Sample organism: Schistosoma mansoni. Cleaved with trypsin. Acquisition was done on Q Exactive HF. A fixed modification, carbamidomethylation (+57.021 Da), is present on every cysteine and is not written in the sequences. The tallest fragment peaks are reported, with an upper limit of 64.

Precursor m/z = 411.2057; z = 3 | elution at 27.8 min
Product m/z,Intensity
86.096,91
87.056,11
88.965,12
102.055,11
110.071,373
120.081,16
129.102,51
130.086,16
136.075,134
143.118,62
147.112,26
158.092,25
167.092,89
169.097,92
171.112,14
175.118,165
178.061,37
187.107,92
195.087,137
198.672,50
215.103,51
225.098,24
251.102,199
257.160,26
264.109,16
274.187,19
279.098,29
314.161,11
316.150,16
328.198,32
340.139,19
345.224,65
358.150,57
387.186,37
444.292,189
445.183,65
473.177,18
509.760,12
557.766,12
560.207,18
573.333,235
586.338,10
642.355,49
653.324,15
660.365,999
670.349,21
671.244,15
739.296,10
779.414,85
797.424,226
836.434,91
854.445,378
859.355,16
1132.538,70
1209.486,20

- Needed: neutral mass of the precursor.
  It is 1230.595 Da, since (m/z − 1.00728) × 3 gives that value.

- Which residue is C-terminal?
  Arginine, symbol R.

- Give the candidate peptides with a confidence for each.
  VDYGHSEVAVR
Confidence: confident

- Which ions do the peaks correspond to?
  * 102.055 = imm E
* 110.071 = imm H
* 136.075 = imm Y
* 143.118 = internal VA-CO
* 158.092 = y1-NH3
* 167.092 = internal GH-CO
* 171.112 = internal VA
* 175.118 = y1
* 187.107 = a2
* 195.087 = internal GH
* 215.103 = b2
* 225.098 = internal HS
* 251.102 = internal DY-CO
* 257.160 = y2-NH3
* 274.187 = y2
* 279.098 = internal DY
* 316.150 = internal SEV
* 328.198 = y3-NH3
* 345.224 = y3
* 358.150 = internal YGH
* 387.186 = internal SEVA
* 444.292 = y4
* 445.183 = internal YGHS
* 473.177 = internal DYGH
* 557.766 = y10-H2O++
* 573.333 = y5
* 642.355 = y6-H2O
* 660.365 = y6
* 779.414 = y7-H2O
* 797.424 = y7
* 836.434 = y8-H2O
* 854.445 = y8
* 1132.538 = y10

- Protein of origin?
  glutamate synthase (NADH) (A0A3Q0KL96), residues 1999 to 2009 (not unique: other genes encoding it, 1).

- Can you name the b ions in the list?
  b2.

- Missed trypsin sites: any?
  None were missed.